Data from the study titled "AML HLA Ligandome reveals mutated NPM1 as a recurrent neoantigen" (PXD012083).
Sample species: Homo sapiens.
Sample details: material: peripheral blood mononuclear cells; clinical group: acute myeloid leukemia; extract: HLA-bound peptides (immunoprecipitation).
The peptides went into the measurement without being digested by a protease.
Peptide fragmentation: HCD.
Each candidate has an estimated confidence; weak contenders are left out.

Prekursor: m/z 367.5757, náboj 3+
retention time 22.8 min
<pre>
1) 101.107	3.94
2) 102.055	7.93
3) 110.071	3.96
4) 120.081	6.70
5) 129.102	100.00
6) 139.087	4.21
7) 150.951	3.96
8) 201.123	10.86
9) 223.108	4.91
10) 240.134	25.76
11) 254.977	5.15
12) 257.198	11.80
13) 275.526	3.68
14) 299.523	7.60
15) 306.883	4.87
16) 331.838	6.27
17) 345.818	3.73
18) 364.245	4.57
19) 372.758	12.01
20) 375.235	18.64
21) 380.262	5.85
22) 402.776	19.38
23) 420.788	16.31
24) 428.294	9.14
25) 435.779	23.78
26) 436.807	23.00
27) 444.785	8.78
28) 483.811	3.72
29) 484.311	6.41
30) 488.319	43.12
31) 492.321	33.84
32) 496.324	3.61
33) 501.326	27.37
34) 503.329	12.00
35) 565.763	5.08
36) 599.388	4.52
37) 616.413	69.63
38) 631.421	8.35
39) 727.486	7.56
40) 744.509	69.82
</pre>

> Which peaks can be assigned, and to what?
y3 +RSL = 375.235, y4 +I = 488.319, y5 +K = 616.413, y6 +K = 744.509, y6²⁺ = 372.758, y7²⁺ +K = 436.807, y8²⁺ +E = 501.326, y5-NH3 = 599.388, y6-NH3 = 727.486, y6-NH3²⁺ = 364.245, y7-NH3²⁺ = 428.294, y8-H2O²⁺ = 492.321, a2 = 201.123, int KK = 257.198, K immonium = 101.107, E immonium = 102.055

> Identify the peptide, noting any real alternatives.
1. VEKKKIRSL (99%)